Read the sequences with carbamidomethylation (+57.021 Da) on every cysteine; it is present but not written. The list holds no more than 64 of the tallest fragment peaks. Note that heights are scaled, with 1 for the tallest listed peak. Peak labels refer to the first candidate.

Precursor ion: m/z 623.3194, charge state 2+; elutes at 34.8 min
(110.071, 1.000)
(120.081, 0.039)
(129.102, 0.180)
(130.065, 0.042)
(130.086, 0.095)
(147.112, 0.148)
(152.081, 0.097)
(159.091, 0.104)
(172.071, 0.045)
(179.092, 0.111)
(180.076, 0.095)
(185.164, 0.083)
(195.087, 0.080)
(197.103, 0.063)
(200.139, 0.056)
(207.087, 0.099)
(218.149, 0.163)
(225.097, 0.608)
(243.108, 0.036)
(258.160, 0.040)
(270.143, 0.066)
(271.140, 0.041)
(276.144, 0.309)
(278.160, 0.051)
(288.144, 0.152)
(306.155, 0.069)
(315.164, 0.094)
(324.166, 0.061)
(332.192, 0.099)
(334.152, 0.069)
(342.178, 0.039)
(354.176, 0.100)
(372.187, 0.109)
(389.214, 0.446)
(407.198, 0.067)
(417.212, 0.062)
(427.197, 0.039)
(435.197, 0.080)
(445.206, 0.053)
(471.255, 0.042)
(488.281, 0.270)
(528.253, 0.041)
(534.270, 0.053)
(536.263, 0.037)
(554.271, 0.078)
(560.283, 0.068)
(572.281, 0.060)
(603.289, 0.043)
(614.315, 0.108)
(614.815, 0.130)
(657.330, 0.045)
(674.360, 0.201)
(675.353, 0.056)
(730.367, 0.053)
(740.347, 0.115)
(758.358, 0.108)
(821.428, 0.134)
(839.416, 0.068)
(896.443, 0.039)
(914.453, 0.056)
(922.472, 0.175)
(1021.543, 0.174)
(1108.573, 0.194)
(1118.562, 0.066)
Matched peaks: {"immonium H": 110.071, "immonium F": 120.081, "y1-H2O": 129.102, "y1-NH3": 130.086, "y1": 147.112, "immonium W": 159.091, "int. GN": 172.071, "a2": 197.103, "y2-H2O": 200.139, "b2-H2O": 207.087, "y2": 218.149, "b2": 225.097, "int. GNA": 243.108, "int. VGN": 271.140, "b3-H2O": 306.155, "y3-NH3": 315.164, "b3": 324.166, "y3": 332.192, "int. FW": 334.152, "int. VGNA": 342.178, "y4-NH3": 372.187, "y4": 389.214, "b4-H2O": 407.198, "y5-NH3": 471.255, "y5": 488.281, "int. VTFW": 534.270, "b5-H2O": 554.271, "b5": 572.281, "parent-H2O^2+": 614.315, "parent-H2O^2+ 13C": 614.815, "y6-NH3": 657.330, "y6": 674.360, "a6": 730.367, "b6-H2O": 740.347, "b6": 758.358, "y7": 821.428, "b7-H2O": 839.416, "b8-H2O": 896.443, "b8": 914.453, "y8": 922.472, "y9": 1021.543, "y10": 1108.573}
Sequence: HSVTFWVGNAK (secure, 99%)
Modified residues: none
Molecular formula: C58H84N16O15
Calculated mass: 1244.6302 Da
Matched intensity: 77%
Source protein: 4-hydroxyphenylpyruvate dioxygenase (HPD, P32754)
Location: 20-30
Observed mass: 1244.624 Da
Order taken from the database: none

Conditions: Material from Homo sapiens was analysed. For these spectra the fragmentation method was HCD.